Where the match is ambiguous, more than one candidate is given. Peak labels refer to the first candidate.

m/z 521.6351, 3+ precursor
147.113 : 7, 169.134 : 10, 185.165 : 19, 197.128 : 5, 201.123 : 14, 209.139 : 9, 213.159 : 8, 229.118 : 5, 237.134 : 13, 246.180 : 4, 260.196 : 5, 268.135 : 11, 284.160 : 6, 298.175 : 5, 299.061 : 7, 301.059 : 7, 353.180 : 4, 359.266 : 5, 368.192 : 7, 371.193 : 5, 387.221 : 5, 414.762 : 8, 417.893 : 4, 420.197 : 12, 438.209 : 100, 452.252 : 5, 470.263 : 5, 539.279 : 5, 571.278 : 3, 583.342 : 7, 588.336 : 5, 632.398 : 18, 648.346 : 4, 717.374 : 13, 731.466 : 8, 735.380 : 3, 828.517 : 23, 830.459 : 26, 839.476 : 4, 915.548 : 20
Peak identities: 147.113 is y1 | 246.180 is y2 | 359.266 is y3 | 632.398 is y6 | 731.466 is y7 | 828.517 is y8 | 414.762 is y8++ | 915.548 is y9 | 237.134 is b2 | 438.209 is b4 | 268.135 is b5++ | 648.346 is b6 | 735.380 is b7 | 368.192 is b7++ | 420.197 is b4-H2O | 717.374 is b7-H2O | 209.139 is a2 | 169.134 is int PV-CO | 185.165 is int VL-CO | 197.128 is int PV | 201.123 is int LS | 213.159 is int VL | 284.160 is int SPV | 298.175 is int PLS | 371.193 is int SPVS | 387.221 is int SSVL | 470.263 is int PVSSV | 583.342 is int PVSSVL
Assignment: HVSNPLSPVSSVLVK, confident
Modified residues: none
Elemental formula: C70H119N19O21
Calculated monoisotopic mass: 1561.8828 Da
Backbone bonds with an ion: 10 of 14
Organism: Bdellovibrio bacteriovorus
Precursor neutral mass: 1561.883 Da
Order not shown by the fragments: H1-V2, S3-N4, S10-V12

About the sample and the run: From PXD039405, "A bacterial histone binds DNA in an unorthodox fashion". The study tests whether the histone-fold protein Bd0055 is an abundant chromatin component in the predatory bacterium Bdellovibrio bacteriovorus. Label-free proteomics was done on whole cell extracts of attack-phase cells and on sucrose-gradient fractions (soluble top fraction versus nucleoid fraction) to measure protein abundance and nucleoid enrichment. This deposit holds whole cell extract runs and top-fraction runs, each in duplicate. Sample details: organism: Bdellovibrio bacteriovorus; material: cells; extract: whole cell extract; method: Q Exactive, HCD, 120 min gradient. The proteins were cleaved with trypsin. The peptide ions were fragmented by HCD.